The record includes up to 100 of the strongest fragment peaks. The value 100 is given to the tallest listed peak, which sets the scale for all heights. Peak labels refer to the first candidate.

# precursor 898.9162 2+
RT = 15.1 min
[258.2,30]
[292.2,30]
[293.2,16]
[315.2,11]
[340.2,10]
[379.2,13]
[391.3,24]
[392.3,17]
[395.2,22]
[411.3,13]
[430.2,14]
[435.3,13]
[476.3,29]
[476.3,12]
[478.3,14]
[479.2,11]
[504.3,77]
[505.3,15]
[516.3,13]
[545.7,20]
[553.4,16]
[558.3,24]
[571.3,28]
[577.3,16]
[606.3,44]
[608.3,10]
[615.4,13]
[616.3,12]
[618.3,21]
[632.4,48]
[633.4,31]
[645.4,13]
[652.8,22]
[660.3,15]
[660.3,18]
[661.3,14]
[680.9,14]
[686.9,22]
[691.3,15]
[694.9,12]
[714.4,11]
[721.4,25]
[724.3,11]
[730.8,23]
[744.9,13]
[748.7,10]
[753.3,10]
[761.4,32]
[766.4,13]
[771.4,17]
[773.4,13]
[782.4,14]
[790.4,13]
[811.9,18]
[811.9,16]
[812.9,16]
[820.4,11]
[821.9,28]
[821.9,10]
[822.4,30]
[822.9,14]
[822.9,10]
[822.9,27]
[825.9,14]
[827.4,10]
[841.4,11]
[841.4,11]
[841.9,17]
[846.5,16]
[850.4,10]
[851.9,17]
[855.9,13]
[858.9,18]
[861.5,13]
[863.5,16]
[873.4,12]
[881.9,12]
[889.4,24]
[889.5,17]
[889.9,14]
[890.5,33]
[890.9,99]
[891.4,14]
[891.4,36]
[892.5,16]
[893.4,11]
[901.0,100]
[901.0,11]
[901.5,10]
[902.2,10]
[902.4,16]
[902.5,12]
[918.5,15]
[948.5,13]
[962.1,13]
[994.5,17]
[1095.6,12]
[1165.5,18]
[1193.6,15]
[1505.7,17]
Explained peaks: [(258.2, "y2-18"), (292.2, "b3"), (391.3, "b4"), (476.3, "a5"), (478.3, "y4"), (504.3, "b5"), (505.3, "b5 isotope"), (606.3, "y5"), (615.4, "b6-17"), (632.4, "b6"), (721.4, "y6"), (753.3, "y12^2+"), (761.4, "b7"), (821.9, "y13^2+"), (850.4, "y14^2+"), (873.4, "b8-17"), (889.4, "y7-18"), (889.9, "parent-18^2+"), (1165.5, "y9"), (1505.7, "y12")]
Top hit: PGHVLQEEWDQAMEK, 0.99
Mods: none
Intensity explained: 27%
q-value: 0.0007
Protein: Nucleoporin NUP57 (NUP57, P48837)
Residues: 327-341
Organism: Saccharomyces cerevisiae
Stretches of unproven order: E8-W9, A12-K15

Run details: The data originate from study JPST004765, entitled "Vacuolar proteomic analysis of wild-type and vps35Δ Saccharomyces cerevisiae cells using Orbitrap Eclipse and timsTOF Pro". Material from Saccharomyces cerevisiae was analysed. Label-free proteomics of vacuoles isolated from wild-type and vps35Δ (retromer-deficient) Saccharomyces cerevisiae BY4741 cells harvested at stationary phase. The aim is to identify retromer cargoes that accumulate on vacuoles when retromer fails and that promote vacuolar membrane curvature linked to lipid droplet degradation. Experimental condition: strain: BY4741; material: isolated vacuoles; genotype: vps35 deletion; time: stationary phase. Protein digestion was performed with trypsin. Low-resolution MS/MS; allow 0.5 m/z on fragment masses.